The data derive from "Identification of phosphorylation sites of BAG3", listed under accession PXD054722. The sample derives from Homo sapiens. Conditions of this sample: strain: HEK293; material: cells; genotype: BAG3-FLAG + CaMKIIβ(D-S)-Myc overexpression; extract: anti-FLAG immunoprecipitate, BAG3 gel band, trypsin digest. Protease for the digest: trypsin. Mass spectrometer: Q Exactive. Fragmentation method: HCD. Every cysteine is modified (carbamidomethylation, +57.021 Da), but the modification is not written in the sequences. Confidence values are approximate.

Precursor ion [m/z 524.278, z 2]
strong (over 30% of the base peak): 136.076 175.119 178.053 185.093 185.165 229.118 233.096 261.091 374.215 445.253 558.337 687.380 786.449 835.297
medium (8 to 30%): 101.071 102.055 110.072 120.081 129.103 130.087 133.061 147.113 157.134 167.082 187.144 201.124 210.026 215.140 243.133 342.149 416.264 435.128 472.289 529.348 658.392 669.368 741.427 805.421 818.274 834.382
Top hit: LEM[Oxidation]ELAAVR, 90%
Chemical formula: C44H78N12O15S; Explained intensity: 16%; Source protein: Angiomotin-like protein 1 (AMOTL1, Q8IY63); Taxon: Homo sapiens; Neutral mass: 1046.541 Da; Order taken from the database: L1-E2, A6-V8
Peak identities: y1 (175.119) | y4 (416.264) | y5 (529.348) | y6 (658.392) | y7 (805.421) | b2 (243.133) | y7-64 (741.427) | a2 (215.140) | immonium E (102.055)